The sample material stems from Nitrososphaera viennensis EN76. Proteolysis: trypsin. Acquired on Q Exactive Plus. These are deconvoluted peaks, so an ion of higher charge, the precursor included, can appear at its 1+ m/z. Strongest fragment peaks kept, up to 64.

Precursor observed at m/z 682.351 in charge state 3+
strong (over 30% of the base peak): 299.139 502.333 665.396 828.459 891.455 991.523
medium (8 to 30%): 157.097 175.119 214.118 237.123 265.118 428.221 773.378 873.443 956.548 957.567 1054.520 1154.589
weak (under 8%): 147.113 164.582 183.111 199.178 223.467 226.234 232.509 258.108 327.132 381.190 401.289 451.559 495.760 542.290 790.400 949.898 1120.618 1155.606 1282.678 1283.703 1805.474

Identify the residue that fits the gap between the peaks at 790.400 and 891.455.
Here the gap is 101.055, a match for threonine (T) with its residue mass of 101.048.

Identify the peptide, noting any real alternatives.
1. KGVGAEFTTYYYYTILR - 99%

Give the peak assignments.
y(1) at 175.119, y(3) at 401.289, y(4) at 502.333, y(5) at 665.396, y(6) at 828.459, y(7) at 991.523, y(8) at 1154.589, b(6) at 542.290, b(8) at 790.400, b(9) at 891.455, b(10) at 1054.520, b(8)-NH3 at 773.378, b(9)-H2O at 873.443, internal GV at 157.097, internal GVG at 214.118, internal TY-CO at 237.123, internal GAE at 258.108, internal TY at 265.118, internal YY-CO at 299.139, internal YY at 327.132

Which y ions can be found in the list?
y1, y3, y4, y5, y6, y7 and y8.

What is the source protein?
Ferritin, Dps family protein (dps3, A0A060HM71), residues 38 to 54.